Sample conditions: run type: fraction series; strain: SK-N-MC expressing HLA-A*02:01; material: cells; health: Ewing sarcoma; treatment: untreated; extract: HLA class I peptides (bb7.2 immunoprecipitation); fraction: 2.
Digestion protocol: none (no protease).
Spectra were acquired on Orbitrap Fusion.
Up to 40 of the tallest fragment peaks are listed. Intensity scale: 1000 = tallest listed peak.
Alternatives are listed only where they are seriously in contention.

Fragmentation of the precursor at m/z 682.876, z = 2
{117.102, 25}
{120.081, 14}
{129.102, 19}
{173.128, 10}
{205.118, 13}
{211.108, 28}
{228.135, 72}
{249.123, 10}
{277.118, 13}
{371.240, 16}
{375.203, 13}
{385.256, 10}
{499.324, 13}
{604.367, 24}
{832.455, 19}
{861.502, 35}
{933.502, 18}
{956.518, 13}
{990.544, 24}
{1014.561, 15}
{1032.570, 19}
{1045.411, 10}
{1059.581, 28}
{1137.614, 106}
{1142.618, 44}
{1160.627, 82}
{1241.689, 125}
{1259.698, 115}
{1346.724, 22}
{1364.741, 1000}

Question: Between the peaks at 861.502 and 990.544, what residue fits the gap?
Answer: It works out to 129.042, which fits glutamate (E) (residue mass 129.043).

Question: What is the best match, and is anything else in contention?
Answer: VQFEGSLGKLTVS
Reliability: almost certain, 99%

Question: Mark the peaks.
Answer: y2 (205.118) | y6 (604.367) | y9 (861.502) | y10 (990.544) | y11 (1137.614) | b2 (228.135) | b3 (375.203) | b10 (1059.581) | b11 (1160.627) | b12 (1259.698) | b2-17 (211.108) | b11-18 (1142.618) | b12-18 (1241.689) | prec (1364.741) | imm. F (120.081)

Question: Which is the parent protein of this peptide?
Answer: Protein PAT1 homolog 1 (PATL1, Q86TB9), residues 476 to 488.

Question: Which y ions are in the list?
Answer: y2, y6, y9, y10 and y11.

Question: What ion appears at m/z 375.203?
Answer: m/z 375.203: b3, the first 3 residues (VQF), charge 1+.